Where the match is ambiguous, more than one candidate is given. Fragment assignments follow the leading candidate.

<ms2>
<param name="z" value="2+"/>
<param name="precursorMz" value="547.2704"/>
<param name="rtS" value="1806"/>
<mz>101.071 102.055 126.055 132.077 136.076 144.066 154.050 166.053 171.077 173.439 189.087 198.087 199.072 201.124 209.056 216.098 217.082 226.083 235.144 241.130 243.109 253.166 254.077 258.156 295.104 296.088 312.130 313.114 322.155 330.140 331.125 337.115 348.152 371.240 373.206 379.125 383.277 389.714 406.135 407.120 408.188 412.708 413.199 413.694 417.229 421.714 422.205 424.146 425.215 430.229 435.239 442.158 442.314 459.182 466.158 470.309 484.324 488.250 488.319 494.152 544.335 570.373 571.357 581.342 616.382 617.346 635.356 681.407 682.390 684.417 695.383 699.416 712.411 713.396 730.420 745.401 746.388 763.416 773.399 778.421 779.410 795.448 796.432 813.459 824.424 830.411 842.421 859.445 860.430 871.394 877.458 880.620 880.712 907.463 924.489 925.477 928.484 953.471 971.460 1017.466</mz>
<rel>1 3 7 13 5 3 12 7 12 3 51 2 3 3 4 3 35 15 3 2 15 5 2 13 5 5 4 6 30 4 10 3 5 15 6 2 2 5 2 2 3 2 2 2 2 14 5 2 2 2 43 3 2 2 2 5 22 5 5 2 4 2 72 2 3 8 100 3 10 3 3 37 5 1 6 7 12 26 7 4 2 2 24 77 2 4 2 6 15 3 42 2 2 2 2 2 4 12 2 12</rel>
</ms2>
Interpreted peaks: y(1)+ +M(+15.99) = 166.053 | y(2)+ +R = 322.155 | y(3)+ +L = 435.239 | y(5)+ +SL = 635.356 | y(6)+ +Q = 763.416 | y(7)+ +N = 877.458 | b(2)+ +SE = 217.082 | b(3)+ +N = 331.125 | b(4)+ +Q = 459.182 | b(8)+ = 928.484 | y(2)-CH4SO+ = 258.156 | y(3)-CH4SO+ = 371.240 | y(3)-H2O+ = 417.229 | y(4)-CH4SO+ = 484.324 | y(5)-CH4SO+ = 571.357 | y(5)-H2O+ = 617.346 | y(6)-CH4SO+ = 699.416 | y(6)-H2O+ = 745.401 | y(6)-NH3+ = 746.388 | y(6)-H2O++ = 373.206 | y(7)-CH4SO+ = 813.459 | y(7)-H2O+ = 859.445 | y(7)-NH3+ = 860.430 | y(7)-H2O++ = 430.229 | b(2)-H2O+ = 199.072 | b(3)-H2O+ = 313.114 | b(4)-NH3+ = 442.158 | a(2)+ = 189.087 | internal QS-H2O = 198.087 | internal SL = 201.124 | internal QS = 216.098 | internal NQ = 243.109 | internal NQS-H2O = 312.130 | internal NQS = 330.140 | internal LLR = 383.277 | internal SLLR = 470.309 | immonium Q = 101.071 | immonium E = 102.055
Likeliest peptide: SENQSLLRM(+15.99) [high]
Modified residues: oxidation on M9
Elemental formula: C43H76N14O17S
Calculated monoisotopic mass: 1092.5234 Da
Intensity explained: 71%
Backbone bonds with an ion: 6 of 8
Order not shown by the fragments: S1-E2, S5-L6

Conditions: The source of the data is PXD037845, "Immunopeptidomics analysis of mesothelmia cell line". Material from Homo sapiens was analysed. The peptides were analyzed without enzymatic digestion. The mass spectrometer was Orbitrap Fusion.